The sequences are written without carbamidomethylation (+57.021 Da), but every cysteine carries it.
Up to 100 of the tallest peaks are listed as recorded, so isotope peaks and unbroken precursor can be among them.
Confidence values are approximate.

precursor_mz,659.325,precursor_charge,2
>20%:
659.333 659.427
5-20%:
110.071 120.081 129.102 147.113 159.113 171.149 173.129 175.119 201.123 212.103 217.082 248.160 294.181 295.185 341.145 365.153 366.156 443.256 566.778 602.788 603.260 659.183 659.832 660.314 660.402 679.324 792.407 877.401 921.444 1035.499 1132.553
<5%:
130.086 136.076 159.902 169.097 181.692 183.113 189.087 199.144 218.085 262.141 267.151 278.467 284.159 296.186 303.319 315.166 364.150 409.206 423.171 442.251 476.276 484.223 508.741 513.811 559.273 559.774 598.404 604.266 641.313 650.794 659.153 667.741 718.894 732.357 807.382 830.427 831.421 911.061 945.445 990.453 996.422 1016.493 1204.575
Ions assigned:
- y1 +K, 147.113
- y2 +D, 262.141
- y5 +PDE, 603.260
- y7 +VK, 830.427
- y8 +D, 945.445
- y9 +A, 1016.493
- y9(2+), 508.741
- y10(2+) +T, 559.273
- y11 +S, 1204.575
- y11(2+), 602.788
- b2 +LS, 201.123
- y1-H2O, 129.102
- y1-NH3, 130.086
- b2-H2O, 183.113
- b3-H2O, 284.159
- a2, 173.129
- precursor(2+), 659.333
- y10(2+)+i, 559.774
- y5+i, 604.266
- precursor(2+)+i, 659.832
Suggested sequence: LSTADVKPDEDK
Estimated confidence: 90%
Modifications: none | Formula: C55H92N14O23 | Calculated mass: 1316.6460 Da | Explained intensity: 36% | Observed mass: 1316.635 Da | Termini: one end was not made by the enzyme | Order taken from the database: V6-K7, P8-E10

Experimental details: The digestion used trypsin. Fragmentation = HCD.